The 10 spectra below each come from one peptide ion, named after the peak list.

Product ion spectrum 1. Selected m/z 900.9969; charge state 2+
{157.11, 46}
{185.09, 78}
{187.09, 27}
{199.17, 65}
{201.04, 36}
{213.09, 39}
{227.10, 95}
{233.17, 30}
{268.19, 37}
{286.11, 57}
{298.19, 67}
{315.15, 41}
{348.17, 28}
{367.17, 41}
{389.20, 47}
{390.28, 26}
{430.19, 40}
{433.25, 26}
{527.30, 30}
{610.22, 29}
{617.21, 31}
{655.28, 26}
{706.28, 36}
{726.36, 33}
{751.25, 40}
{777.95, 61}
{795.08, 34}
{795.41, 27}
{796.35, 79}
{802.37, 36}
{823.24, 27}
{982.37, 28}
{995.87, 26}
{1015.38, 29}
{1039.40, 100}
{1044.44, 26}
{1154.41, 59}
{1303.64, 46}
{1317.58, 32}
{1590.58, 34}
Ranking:
#1 IIAISPYIQDANINQK [fairly high]
Ion assignments:
- a2, 199.17
- b2, 227.10
- b3, 298.19
- y3, 389.20
- y7, 802.37
- y11, 1303.64

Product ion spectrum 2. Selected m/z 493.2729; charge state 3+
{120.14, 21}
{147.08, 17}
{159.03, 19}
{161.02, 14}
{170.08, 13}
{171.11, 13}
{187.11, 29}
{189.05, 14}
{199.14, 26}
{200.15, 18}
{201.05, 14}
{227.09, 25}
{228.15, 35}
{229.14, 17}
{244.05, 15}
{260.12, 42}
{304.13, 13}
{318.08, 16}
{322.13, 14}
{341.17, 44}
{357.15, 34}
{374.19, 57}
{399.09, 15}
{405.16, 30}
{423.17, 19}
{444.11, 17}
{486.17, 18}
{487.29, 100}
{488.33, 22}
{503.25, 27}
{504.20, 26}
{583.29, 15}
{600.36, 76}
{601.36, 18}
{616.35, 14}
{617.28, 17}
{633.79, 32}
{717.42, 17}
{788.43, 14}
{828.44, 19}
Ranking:
#1 WGAEVFATLSGVLK [high]
Ion assignments:
- imm(F), 120.14
- y1, 147.08
- imm(W), 159.03
- b2, 244.05
- y2, 260.12
- y3-H2O, 341.17
- b4, 444.11
- y5-NH3, 486.17
- precursor-H2O 3+, 487.29
- y5, 503.25
- y6, 616.35
- y7, 717.42
- y8, 788.43

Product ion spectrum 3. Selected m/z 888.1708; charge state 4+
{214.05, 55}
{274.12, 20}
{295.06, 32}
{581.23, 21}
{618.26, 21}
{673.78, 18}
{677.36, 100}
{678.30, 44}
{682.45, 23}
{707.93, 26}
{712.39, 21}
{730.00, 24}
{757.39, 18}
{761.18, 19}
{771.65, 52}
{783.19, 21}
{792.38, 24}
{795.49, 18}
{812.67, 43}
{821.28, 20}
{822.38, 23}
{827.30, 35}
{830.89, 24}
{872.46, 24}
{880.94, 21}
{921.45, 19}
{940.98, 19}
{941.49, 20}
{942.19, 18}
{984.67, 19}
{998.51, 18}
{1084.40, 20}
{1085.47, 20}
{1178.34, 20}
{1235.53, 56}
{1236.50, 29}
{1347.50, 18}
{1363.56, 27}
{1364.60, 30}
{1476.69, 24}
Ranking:
#1 FM[+15.9949]QGYSPQEDKTSIFNALIQGQEEDPNKYR [fairly high]
Ion assignments:
- b2, 295.06
- y10 2+, 618.26
- y5, 677.36
- y5 isotope, 678.30
- y11 2+, 682.45
- y6, 792.38
- y13 2+, 795.49
- b7, 827.30
- y14 2+, 830.89
- y7, 921.45
- y24 3+, 940.98
- b9, 1084.40
- y10, 1235.53
- y10 isotope, 1236.50
- y11, 1363.56
- y12, 1476.69

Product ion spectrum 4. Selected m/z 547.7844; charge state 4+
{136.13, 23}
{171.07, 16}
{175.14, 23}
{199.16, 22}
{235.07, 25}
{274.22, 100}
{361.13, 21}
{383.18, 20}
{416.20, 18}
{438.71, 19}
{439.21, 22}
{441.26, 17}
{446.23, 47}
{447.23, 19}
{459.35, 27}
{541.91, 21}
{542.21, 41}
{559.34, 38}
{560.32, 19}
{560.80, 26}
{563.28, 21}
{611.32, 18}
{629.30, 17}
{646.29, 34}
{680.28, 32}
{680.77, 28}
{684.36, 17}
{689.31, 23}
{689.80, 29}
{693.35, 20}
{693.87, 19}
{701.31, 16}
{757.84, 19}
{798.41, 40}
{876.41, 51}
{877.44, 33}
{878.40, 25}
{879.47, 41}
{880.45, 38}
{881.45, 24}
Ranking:
#1 GRLDVTPHPFTSSFSIGDVR [fairly high]
Ion assignments:
- y1, 175.14
- y2, 274.22
- b8 2+, 439.21
- y4, 446.23
- y4 isotope, 447.23
- y5, 559.34
- b10 2+, 560.80
- b11 2+, 611.32
- y6-NH3, 629.30
- y6, 646.29
- b13-H2O 2+, 689.31
- b8, 876.41
- b8 isotope, 877.44
- y8, 880.45
- y8 isotope, 881.45

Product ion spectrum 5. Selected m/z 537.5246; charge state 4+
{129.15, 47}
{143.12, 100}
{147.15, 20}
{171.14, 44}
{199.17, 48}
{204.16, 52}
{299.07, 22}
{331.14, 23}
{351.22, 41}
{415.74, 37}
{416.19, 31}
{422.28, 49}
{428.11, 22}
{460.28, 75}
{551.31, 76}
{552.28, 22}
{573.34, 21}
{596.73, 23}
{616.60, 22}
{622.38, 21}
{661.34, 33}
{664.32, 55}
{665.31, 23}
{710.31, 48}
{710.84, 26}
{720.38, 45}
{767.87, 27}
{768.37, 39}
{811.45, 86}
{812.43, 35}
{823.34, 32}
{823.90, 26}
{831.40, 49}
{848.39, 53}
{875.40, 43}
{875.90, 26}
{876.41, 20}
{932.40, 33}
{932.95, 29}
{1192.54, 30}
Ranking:
#1 IGLNSQDVKDEHFIEAFGK [high]
Ion assignments:
- y1-H2O, 129.15
- a2, 143.12
- y1, 147.15
- b2, 171.14
- y2, 204.16
- y3, 351.22
- y4, 422.28
- y5, 551.31
- y5 isotope, 552.28
- y10 2+, 596.73
- y16 3+, 622.38
- y6, 664.32
- y6 isotope, 665.31
- y12 2+, 710.31
- y13 2+, 768.37
- y7, 811.45
- y7 isotope, 812.43
- y15 2+, 875.40
- y16 2+, 932.40
- y10, 1192.54

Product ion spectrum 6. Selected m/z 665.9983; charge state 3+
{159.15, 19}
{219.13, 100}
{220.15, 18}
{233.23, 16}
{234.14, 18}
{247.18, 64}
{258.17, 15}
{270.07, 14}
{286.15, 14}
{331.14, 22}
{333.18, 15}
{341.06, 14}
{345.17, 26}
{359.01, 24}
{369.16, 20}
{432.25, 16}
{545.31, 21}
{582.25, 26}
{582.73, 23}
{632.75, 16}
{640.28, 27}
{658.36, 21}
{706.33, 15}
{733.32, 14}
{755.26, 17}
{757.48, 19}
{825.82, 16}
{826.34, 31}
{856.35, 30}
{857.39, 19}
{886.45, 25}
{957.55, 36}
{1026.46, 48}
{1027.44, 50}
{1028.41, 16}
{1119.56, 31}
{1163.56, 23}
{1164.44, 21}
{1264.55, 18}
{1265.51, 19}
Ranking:
#1 VFVWTVTHGITDYDQSK [high]
Ion assignments:
- imm(W), 159.15
- a2, 219.13
- y2, 234.14
- b2, 247.18
- y3-NH3, 345.17
- y10 2+, 582.25
- y11 2+, 632.75
- y5, 640.28
- y13 2+, 733.32
- y6, 755.26
- y14 2+, 826.34
- y7, 856.35
- y7 isotope, 857.39
- y9, 1026.46
- b9, 1027.44
- b9 isotope, 1028.41
- y10, 1163.56
- y11, 1264.55

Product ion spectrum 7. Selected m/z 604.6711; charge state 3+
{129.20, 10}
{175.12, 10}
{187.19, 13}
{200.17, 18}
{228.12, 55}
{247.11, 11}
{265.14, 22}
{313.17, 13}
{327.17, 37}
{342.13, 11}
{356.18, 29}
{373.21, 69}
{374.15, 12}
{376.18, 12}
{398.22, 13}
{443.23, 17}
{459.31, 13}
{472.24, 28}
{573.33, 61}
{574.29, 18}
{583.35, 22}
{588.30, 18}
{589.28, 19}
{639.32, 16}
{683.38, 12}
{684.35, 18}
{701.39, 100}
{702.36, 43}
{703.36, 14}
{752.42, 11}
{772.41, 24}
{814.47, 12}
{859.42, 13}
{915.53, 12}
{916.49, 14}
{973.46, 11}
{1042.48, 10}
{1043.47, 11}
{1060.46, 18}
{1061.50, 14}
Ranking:
#1 LNVLAQISNSAQTVPTR [high]
Ion assignments:
- y1, 175.12
- y3 2+, 187.19
- a2, 200.17
- b2, 228.12
- b3, 327.17
- y3-NH3, 356.18
- y3, 373.21
- y3 isotope, 374.15
- y4, 472.24
- y5, 573.33
- y5 isotope, 574.29
- b6, 639.32
- y6-H2O, 683.38
- y6-NH3, 684.35
- y6, 701.39
- y6 isotope, 702.36
- b7, 752.42
- y7, 772.41
- y8, 859.42
- y9, 973.46
- y10-H2O, 1042.48
- y10-NH3, 1043.47
- y10, 1060.46
- y10 isotope, 1061.50

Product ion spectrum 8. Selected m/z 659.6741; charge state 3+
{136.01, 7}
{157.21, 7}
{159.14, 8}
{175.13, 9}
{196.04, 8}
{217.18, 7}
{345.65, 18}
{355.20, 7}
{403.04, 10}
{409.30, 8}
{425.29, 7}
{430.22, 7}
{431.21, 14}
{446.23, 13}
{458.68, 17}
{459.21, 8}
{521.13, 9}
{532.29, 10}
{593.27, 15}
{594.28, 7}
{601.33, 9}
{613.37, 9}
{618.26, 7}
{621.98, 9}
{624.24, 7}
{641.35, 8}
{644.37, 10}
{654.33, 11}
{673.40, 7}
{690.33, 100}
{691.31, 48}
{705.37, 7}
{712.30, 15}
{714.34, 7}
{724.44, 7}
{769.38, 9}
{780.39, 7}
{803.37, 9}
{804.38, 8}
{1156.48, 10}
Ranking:
#1 TPTILDAFGGGGSIPFEAAR [fairly high]
Ion assignments:
- y1-H2O, 157.21
- y3 2+, 159.14
- y1, 175.13
- y6 2+, 345.65
- b8 2+, 430.22
- y4, 446.23
- b9 2+, 458.68
- y5, 593.27
- y5 isotope, 594.28
- a6, 613.37
- b6, 641.35
- b14 2+, 644.37
- y6-NH3, 673.40
- y6, 690.33
- y6 isotope, 691.31
- b7, 712.30
- y7, 803.37
- b13-H2O, 1156.48

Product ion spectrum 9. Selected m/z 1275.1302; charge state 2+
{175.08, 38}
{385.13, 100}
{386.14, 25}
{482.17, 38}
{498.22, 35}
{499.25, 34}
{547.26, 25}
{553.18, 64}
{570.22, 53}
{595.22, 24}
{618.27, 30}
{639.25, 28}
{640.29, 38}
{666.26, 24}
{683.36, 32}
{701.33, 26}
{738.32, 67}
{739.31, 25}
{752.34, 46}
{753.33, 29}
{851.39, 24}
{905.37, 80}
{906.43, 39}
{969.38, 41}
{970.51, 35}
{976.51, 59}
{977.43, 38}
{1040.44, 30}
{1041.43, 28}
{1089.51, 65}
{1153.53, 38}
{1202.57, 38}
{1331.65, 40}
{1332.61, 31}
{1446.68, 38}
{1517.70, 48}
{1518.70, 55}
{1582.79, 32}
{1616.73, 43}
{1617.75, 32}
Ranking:
#1 IPTADNASVVADEILAGFM[+15.9949]AGSIDR [fairly high]
Ion assignments:
- y1, 175.08
- b5, 498.22
- y5, 547.26
- b6-NH3, 595.22
- y6, 618.27
- b7-NH3, 666.26
- b7, 683.36
- b8-H2O, 752.34
- b9-H2O, 851.39
- y9, 969.38
- y10, 1040.44
- y11, 1153.53

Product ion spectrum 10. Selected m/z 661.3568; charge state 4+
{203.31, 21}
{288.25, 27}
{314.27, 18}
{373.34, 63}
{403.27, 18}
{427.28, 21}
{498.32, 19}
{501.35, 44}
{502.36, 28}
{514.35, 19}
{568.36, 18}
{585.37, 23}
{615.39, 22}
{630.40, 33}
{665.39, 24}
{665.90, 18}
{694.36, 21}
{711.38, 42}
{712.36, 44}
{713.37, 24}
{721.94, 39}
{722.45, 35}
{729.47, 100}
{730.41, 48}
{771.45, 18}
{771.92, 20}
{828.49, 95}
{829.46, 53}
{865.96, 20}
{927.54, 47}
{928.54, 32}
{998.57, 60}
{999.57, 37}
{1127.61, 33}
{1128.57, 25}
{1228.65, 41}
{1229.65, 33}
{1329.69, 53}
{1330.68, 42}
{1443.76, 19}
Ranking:
#1 SALQNAGSIAGMVLTTEAVVVEKPEK [high]
Ion assignments:
- y3, 373.34
- y4, 501.35
- b5, 514.35
- b6-NH3, 568.36
- b6, 585.37
- y5, 630.40
- y12 2+, 665.39
- b8-H2O or y6-H2O, 711.38
- b8-NH3 or y6-NH3, 712.36
- y13 2+, 721.94
- y6, 729.47
- y6 isotope, 730.41
- y14 2+, 771.92
- y7, 828.49
- y7 isotope, 829.46
- y16 2+, 865.96
- y8, 927.54
- y8 isotope, 928.54
- y9, 998.57
- y9 isotope, 999.57
- y10, 1127.61
- y10 isotope, 1128.57
- y11, 1228.65
- y11 isotope, 1229.65
- y12, 1329.69
- y12 isotope, 1330.68

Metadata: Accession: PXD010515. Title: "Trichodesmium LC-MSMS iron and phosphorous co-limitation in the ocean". Sample: Trichodesmium erythraeum IMS101. Sample conditions: strain: IMS101. Proteolytic enzyme: trypsin. These spectra were measured on Orbitrap Fusion. Fragment m/z values are accurate only to about 0.5.